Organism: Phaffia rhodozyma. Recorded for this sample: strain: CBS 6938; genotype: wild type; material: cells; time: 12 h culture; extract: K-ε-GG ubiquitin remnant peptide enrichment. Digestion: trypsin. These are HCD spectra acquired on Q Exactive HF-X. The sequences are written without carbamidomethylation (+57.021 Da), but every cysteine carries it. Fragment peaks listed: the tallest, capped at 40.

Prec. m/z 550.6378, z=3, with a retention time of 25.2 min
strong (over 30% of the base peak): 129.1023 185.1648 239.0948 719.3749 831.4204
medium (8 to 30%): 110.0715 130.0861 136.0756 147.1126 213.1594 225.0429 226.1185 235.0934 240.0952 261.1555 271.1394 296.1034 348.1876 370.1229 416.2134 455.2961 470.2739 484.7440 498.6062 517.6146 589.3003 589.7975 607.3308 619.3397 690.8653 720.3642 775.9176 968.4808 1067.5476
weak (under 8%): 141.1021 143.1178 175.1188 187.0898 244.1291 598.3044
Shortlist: {"VLK(gg)QVHPDTGISNK": "secure, 99%"}
Formula: C71H120N22O23
Calculated monoisotopic mass: 1648.8897 Da
Mass error: +1.2 ppm
Share of listed intensity explained: 75%
Bonds covered: 10 of 13
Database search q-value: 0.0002
Neutral mass: 1648.892 Da
Order taken from the database: P7-D8, T9-I11
Matched peaks:
* 185.1648 = a2
* 719.3749 = y12++
* 129.1023 = y1-H2O
* 831.4204 = y8
* 213.1594 = b2
* 775.9176 = y13++
* 416.2134 = y8++
* 348.1876 = y3
* 517.6146 = y13+++
* 110.0715 = imm H
* 607.3308 = int(K(gg)QVH)
* 147.1126 = y1
* 619.3397 = y6
* 968.4808 = y9
* 261.1555 = y2
* 589.7975 = y11-NH3++
* 455.2961 = b3
* 470.2739 = int(K(gg)QV)
* 1067.5476 = y10
* 130.0861 = y1-NH3
* 589.3003 = y11-H2O++
* 484.7440 = y9++
* 598.3044 = y11++
* 244.1291 = y2-NH3